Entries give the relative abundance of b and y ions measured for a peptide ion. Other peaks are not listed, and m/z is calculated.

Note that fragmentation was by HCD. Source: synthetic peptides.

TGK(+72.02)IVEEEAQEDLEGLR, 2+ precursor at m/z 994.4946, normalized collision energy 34
[175.119, 29%] y1+
[288.203, 4%] y2+
[345.224, 22%] y3+
[359.193, 100%] b3+
[472.277, 13%] b4+
[474.267, 8%] y4+
[587.351, 26%] y5+
[702.378, 14%] y6+
[831.421, 10%] y7+
[915.460, 10%] y15++
[959.479, 10%] y8+
[1030.516, 34%] y9+
[1159.559, 26%] y10+
[1288.602, 26%] y11+
[1417.644, 35%] y12+
[1516.713, 51%] y13+
[1629.797, 15%] y14+

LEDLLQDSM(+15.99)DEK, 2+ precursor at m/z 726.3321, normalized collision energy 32
[147.113, 9%] y1+
[243.134, 32%] b2+
[276.155, 12%] y2+
[358.161, 100%] b3+
[391.182, 6%] y3+
[471.245, 26%] b4+
[491.213, 6%] y8++
[538.218, 6%] y4+
[625.250, 13%] y5+
[740.277, 20%] y6+
[827.415, 2%] b7+
[868.335, 14%] y7+
[981.419, 13%] y8+
[1094.503, 1%] y9+

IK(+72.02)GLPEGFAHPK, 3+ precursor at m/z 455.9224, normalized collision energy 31
[147.113, 72%] y1+
[191.116, 1%] y3++
[226.634, 1%] y4++
[244.166, 62%] y2+
[291.186, 11%] b5++
[300.169, 8%] y5++
[314.207, 21%] b2+
[328.679, 10%] y6++
[355.708, 3%] b6++
[371.229, 71%] b3+
[381.224, 31%] y3+
[384.219, 6%] b7++
[441.727, 21%] y8++
[452.262, 38%] y4+
[484.313, 100%] b4+
[526.780, 1%] y10++
[581.366, 13%] b5+
[599.330, 11%] y5+
[610.327, 1%] b11++
[626.838, 1%] y11++
[656.352, 54%] y6+
[710.408, 4%] b6+
[785.394, 15%] y7+
[882.447, 8%] y8+
[914.498, 1%] b8+
[985.535, 1%] b9+
[995.531, 1%] y9+
[1052.552, 1%] y10+

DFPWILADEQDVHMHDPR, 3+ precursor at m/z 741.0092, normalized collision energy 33
[175.119, 37%] y1+
[263.103, 4%] b2+
[272.172, 100%] y2+
[360.155, 3%] b3+
[546.235, 3%] b4+
[655.298, 3%] y5+
[725.312, 5%] y12++
[781.854, 3%] y13++
[792.357, 2%] y6+
[891.425, 2%] y7+
[931.436, 2%] y15++
[979.963, 2%] y16++

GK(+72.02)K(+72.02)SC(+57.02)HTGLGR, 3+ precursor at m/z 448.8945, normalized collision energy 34
[175.119, 23%] y1+
[232.140, 16%] y2+
[258.145, 26%] b2+
[320.680, 28%] y6++
[345.224, 9%] y3+
[402.246, 70%] y4+
[421.695, 3%] b6++
[458.261, 10%] b3+
[503.294, 100%] y5+
[640.353, 50%] y6+

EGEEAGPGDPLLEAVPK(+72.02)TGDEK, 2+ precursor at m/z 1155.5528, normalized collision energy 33
[147.113, 1%] y1+
[187.071, 8%] b2+
[276.155, 6%] y2+
[316.114, 8%] b3+
[391.182, 2%] y3+
[445.157, 1%] b4+
[448.204, 10%] y4+
[516.194, 1%] b5+
[549.251, 23%] y5+
[573.215, 2%] b6+
[749.368, 6%] y6+
[842.316, 2%] b9+
[846.420, 100%] y7+
[945.489, 10%] y8+
[1016.526, 8%] y9+
[1145.568, 7%] y10+
[1258.652, 5%] y11+
[1371.737, 1%] y12+
[1468.789, 8%] y13+
[1737.891, 1%] y16+

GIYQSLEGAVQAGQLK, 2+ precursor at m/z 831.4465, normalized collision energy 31
[147.113, 51%] y1+
[171.113, 23%] b2+
[260.197, 10%] y2+
[334.176, 43%] b3+
[388.255, 11%] y3+
[436.253, 14%] y9++
[445.277, 50%] y4+
[516.314, 28%] y5+
[549.267, 10%] b5+
[644.373, 31%] y6+
[662.351, 3%] b6+
[743.441, 41%] y7+
[791.393, 14%] b7+
[814.478, 10%] y8+
[871.500, 100%] y9+
[1000.542, 50%] y10+
[1113.626, 30%] y11+
[1146.579, 4%] b11+
[1200.658, 65%] y12+
[1217.616, 2%] b12+
[1402.696, 3%] b14+
[1491.780, 1%] y14+

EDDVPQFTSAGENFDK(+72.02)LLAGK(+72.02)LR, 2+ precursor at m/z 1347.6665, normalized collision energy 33
[175.119, 95%] y1+
[360.104, 60%] b3+
[545.341, 73%] y4+
[616.378, 100%] y5+
[729.462, 83%] y6+
[842.546, 64%] y7+
[1042.662, 75%] y8+
[1157.689, 41%] y9+
[1418.800, 36%] y11+
[1604.864, 84%] y13+
[1675.901, 72%] y14+
[1762.933, 76%] y15+
[1863.981, 63%] y16+

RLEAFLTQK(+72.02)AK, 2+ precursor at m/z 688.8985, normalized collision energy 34
[147.113, 78%] y1+
[218.150, 60%] y2+
[399.235, 16%] b3+
[418.266, 40%] y3+
[470.272, 6%] b4+
[546.325, 11%] y4+
[580.327, 34%] b9++
[617.341, 34%] b5+
[647.372, 13%] y5+
[730.425, 35%] b6+
[760.456, 7%] y6+
[831.472, 38%] b7+
[959.531, 100%] b8+
[978.562, 12%] y8+
[1159.647, 45%] b9+
[1220.688, 4%] y10+
[1230.684, 42%] b10+

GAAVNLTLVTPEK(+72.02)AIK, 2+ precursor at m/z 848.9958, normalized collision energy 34
[129.066, 11%] b2+
[147.113, 29%] y1+
[200.103, 59%] b3+
[260.197, 26%] y2+
[299.171, 13%] b4+
[331.234, 11%] y3+
[413.214, 6%] b5+
[526.298, 11%] b6+
[531.350, 23%] y4+
[627.346, 7%] b7+
[660.393, 4%] y5+
[740.430, 6%] b8+
[757.445, 100%] y6+
[858.493, 85%] y7+
[957.562, 59%] y8+
[1070.646, 55%] y9+
[1171.693, 78%] y10+
[1284.777, 17%] y11+
[1398.820, 29%] y12+

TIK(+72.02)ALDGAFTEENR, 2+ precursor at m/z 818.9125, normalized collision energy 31
[175.119, 23%] y1+
[215.139, 20%] b2+
[289.162, 19%] y2+
[415.255, 69%] b3+
[418.204, 17%] y3+
[486.292, 34%] b4+
[495.269, 2%] b9++
[547.247, 21%] y4+
[599.376, 6%] b5+
[610.314, 3%] b11++
[648.295, 32%] y5+
[674.835, 1%] b12++
[711.847, 9%] y12++
[714.403, 3%] b6+
[768.389, 1%] y13++
[771.425, 1%] b7+
[795.363, 37%] y6+
[842.462, 1%] b8+
[866.400, 16%] y7+
[923.422, 93%] y8+
[1038.449, 100%] y9+
[1090.578, 5%] b10+
[1151.533, 79%] y10+
[1222.570, 95%] y11+
[1422.686, 30%] y12+